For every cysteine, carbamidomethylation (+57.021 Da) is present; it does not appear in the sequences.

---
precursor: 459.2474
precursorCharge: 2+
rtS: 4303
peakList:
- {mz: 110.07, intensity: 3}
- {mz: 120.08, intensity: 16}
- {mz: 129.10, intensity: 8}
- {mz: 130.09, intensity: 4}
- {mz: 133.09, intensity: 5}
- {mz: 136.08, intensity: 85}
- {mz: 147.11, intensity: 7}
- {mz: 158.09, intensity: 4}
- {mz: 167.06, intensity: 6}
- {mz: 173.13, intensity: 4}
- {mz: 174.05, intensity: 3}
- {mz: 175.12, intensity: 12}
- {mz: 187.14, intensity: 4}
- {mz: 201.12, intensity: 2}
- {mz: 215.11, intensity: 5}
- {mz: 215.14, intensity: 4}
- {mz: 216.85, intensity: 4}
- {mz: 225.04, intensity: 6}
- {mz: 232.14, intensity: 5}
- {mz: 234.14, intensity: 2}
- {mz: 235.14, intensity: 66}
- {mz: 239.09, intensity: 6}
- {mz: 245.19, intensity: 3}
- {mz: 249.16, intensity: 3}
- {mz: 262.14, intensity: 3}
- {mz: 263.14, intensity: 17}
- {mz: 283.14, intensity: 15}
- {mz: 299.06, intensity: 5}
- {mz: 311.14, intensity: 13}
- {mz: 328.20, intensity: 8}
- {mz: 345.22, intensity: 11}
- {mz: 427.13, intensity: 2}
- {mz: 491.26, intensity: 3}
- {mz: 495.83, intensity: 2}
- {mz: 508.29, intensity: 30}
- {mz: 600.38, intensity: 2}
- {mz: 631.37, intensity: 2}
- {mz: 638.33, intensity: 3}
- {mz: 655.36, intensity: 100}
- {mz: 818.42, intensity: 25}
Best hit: VYFYLGR, near certain, 99%
Mods: none; Molecular formula: C46H64N10O10; Theoretical neutral mass: 916.4807 Da; Precursor error: -0.5 ppm; Intensity explained: 82%; Bonds covered: 6 of 6; From protein: 26S proteasome regulatory complex, subunit RPN3/PSMD3 (A0A0F7SJM0); Taxon: Phaffia rhodozyma; Precursor neutral mass: 916.480 Da
Matched peaks: y5 = 655.36 | imm(Y) = 136.08 | a2 = 235.14 | y4 = 508.29 | y6 = 818.42 | b2 = 263.14 | imm(F) = 120.08 | internal YF-28 = 283.14 | internal YF = 311.14 | y1 = 175.12 | y3 = 345.22 | y3-17 = 328.20 | y2 = 232.14 | y2-17 = 215.11 | y1-17 = 158.09 | y5-17 = 638.33 | y4-17 = 491.26

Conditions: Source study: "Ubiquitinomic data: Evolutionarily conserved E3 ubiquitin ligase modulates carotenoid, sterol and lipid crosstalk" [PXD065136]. The analysed material came from Phaffia rhodozyma. Sample conditions: strain: CBS 6938; material: cells; time: 12 h culture; extract: K-ε-GG ubiquitin remnant peptide enrichment. The peptides result from digestion with trypsin. Spectra were acquired by HCD fragmentation; the instrument was Q Exactive HF-X.